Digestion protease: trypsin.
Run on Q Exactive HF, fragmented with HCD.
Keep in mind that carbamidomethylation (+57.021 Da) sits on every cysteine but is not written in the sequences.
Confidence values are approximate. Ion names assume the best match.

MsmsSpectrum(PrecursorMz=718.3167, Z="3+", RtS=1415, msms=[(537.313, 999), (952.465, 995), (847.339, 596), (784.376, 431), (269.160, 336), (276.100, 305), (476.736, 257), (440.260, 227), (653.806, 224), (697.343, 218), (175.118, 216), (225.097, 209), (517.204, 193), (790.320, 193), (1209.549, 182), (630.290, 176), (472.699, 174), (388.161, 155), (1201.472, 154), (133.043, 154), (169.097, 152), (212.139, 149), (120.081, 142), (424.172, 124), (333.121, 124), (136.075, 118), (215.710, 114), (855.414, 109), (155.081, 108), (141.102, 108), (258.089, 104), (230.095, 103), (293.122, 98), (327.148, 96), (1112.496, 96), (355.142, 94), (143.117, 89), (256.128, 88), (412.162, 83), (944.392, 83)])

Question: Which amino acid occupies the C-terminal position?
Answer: Arginine, symbol R.

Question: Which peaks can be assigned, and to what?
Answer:
* 175.118 = y1
* 440.260 = y4
* 537.313 = y5
* 269.160 = y5^2
* 697.343 = y6
* 784.376 = y7
* 855.414 = y8
* 952.465 = y9
* 476.736 = y9^2
* 1112.496 = y10
* 1209.549 = y11
* 653.806 = y12^2
* 225.097 = b2
* 388.161 = b3
* 517.204 = b4
* 630.290 = b5
* 790.320 = b6
* 847.339 = b7
* 424.172 = b7^2
* 944.392 = b8
* 472.699 = b8^2
* 1201.472 = b10
* 141.102 = internal-PA-CO
* 155.081 = internal-GP
* 169.097 = internal-PA
* 230.095 = internal-PC-CO
* 256.128 = internal-PAS
* 258.089 = internal-PC
* 355.142 = internal-PPC
* 412.162 = internal-CGPP
* 133.043 = imm(C(cam))
* 136.075 = imm(Y)

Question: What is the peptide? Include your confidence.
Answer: SHYELCGPPCPASCPPPAR (almost certain, 99%)

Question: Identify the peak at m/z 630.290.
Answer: That's b5 at m/z 630.290, in other words the first 5 residues (SHYEL), charge 1+.

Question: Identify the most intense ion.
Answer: m/z 537.313 is labelled y5, which refers to the last 5 residues (PPPAR), charge 1+.

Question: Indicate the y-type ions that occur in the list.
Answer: y1, y4, y5, y6, y7, y8, y9, y10, y11 and y12.